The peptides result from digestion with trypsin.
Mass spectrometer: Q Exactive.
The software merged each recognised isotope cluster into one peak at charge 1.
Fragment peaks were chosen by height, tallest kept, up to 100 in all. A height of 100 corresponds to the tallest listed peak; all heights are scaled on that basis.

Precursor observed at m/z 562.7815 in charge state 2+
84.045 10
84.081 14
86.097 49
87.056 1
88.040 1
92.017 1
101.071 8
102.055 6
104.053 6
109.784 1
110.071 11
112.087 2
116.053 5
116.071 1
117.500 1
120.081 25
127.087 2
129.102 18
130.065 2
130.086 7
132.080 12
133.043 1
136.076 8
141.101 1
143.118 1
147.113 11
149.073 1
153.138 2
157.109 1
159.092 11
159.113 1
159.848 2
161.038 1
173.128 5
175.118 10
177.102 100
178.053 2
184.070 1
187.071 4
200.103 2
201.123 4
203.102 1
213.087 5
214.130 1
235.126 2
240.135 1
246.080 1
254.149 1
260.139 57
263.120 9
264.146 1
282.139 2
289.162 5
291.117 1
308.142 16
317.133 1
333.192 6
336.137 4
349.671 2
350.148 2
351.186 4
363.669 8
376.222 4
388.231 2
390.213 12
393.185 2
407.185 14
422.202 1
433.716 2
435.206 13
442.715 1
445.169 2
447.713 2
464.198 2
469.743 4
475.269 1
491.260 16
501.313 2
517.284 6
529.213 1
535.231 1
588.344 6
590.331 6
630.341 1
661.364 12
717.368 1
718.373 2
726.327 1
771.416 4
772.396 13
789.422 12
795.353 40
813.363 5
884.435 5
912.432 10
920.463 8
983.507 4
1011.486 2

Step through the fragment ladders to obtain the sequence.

Neutral mass 1123.548 Da (precursor m/z 562.7815, 2+).

y-ion ladder, read starting at the C-terminus, from H2O plus a proton (19.018):
y1 147.113: +128.095 = K
y2 333.192: +186.079 = W
y3 390.213: +57.021 = G
y4 491.260: +101.047 = T
y5 590.331: +99.071 = V
y6 661.364: +71.033 = A
y7 789.422: +128.058 = Q
y8 920.463: +131.041 = M
Remaining mass between the last y ion and MH+: 204.09 = F with the terminal +57.02

b series, reading in from the N-terminus, initial value a proton (1.007):
b(n) 336.137: +335.130 = unidentified residues
b(n) 464.198: +128.061 = Q
b(n) 535.231: +71.033 = A

For the matched peptide, (cam)-FMQAVTGWK, the calculated mass is 1123.548 Da.

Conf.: 85%
Annotated peaks: y1 = 147.113, y2 = 333.192, y3 = 390.213, y4 = 491.260, y5 = 590.331, y6 = 661.364, y7 = 789.422, y8 = 920.463, b2 = 336.137, b3 = 464.198, b4 = 535.231, y1-H2O = 129.102, y1-NH3 = 130.086, y7-H2O = 771.416, y7-NH3 = 772.396, a1 = 177.102, a2 = 308.142, immonium Q-NH3 = 84.045, immonium K-NH3 = 84.081, immonium Q = 101.071, immonium M = 104.053, immonium F = 120.081, immonium W = 159.092